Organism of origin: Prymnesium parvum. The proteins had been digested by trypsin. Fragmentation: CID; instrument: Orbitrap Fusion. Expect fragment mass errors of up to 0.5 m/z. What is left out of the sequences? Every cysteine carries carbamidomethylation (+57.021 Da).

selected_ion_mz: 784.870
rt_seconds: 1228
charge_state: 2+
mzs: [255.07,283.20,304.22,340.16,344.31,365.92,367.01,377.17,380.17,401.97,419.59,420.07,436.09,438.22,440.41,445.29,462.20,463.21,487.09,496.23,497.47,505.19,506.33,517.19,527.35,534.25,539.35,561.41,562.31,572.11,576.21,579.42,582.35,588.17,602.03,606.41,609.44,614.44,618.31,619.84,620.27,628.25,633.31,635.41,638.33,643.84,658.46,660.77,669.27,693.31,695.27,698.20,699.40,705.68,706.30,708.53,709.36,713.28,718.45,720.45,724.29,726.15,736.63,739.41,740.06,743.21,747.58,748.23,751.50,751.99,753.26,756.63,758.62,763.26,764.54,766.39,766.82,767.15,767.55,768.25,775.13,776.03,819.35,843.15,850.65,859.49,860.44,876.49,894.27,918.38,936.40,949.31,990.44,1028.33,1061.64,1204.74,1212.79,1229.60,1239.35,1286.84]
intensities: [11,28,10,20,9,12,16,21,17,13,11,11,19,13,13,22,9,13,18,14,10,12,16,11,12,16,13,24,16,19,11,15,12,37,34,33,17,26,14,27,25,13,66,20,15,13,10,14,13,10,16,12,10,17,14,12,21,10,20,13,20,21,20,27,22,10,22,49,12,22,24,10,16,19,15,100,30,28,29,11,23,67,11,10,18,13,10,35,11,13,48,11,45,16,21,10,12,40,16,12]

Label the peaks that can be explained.
255.07 = a3 | 283.20 = b3 | 340.16 = b4 | 377.17 = y3 | 505.19 = y4 | 606.41 = y13-H2O++ | 633.31 = y6 | 693.31 = b8 | 748.23 = y7 | 776.03 = precursor-H2O++ | 819.35 = y8 | 876.49 = y9 | 918.38 = b11-H2O | 936.40 = b11 | 990.44 = y10 | 1229.60 = y13

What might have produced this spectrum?
PGQGPAANGADAGQTTR (confident, 99%)

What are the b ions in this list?
b3, b4, b8 and b11.